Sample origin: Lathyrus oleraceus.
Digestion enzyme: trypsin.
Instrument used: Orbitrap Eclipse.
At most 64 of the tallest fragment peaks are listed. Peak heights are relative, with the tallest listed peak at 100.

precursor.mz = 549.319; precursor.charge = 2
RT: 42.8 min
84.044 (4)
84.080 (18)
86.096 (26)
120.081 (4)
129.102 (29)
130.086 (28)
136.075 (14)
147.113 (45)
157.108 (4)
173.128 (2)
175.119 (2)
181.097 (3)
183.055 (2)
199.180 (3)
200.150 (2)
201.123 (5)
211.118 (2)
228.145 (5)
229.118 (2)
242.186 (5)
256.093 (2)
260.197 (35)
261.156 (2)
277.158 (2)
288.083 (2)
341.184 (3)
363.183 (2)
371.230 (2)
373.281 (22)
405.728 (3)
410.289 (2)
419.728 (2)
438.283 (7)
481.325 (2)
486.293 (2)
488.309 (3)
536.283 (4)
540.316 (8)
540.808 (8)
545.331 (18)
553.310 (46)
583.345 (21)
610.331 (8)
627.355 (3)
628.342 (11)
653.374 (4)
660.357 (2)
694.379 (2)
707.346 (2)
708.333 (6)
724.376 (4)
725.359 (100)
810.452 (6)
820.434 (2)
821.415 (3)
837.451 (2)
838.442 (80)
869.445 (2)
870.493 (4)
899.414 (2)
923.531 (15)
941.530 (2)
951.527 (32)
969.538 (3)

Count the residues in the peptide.
It contains 10 residues.

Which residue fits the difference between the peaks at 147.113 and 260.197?
The step is 113.084; leucine or isoleucine (L/I) has residue mass 113.084 and matches it.

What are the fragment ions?
147.113 -> y1; 260.197 -> y2; 373.281 -> y3; 488.309 -> y4; 545.331 -> y5; 660.357 -> y6; 870.493 -> y8; 941.530 -> y9; 228.145 -> b2; 438.283 -> b4; 553.310 -> b5; 277.158 -> b5++; 610.331 -> b6; 725.359 -> b7; 363.183 -> b7++; 838.442 -> b8; 419.728 -> b8++; 951.527 -> b9; 129.102 -> y1-H2O; 130.086 -> y1-NH3; 242.186 -> y2-H2O; 211.118 -> b2-NH3; 536.283 -> b5-NH3; 707.346 -> b7-H2O; 708.333 -> b7-NH3; 820.434 -> b8-H2O; 821.415 -> b8-NH3; 200.150 -> a2; 410.289 -> a4; 810.452 -> a8; 923.531 -> a9; 540.316 -> prec-H2O++; 540.808 -> prec-NH3++; 201.123 -> int. ID-CO; 229.118 -> int. ID; 288.083 -> int. DGN[+0.9840]; 84.080 -> imm(K-NH3); 86.096 -> imm(L/I)

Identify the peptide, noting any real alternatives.
RAPIDGN[+0.9840]LLK
Match probability: 99%

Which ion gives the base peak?
You are looking at b7 at m/z 725.359, which corresponds to the first 7 residues (RAPIDGN), charge 1+.

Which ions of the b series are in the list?
b2, b4, b5, b6, b7, b8 and b9.

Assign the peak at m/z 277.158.
The signal at m/z 277.158 is annotated b5++: the first 5 residues (RAPID), charge 2+.

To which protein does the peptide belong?
Triose phosphate/phosphate translocator, chloroplastic (P21727, Pisum sativum), residues 154 to 163.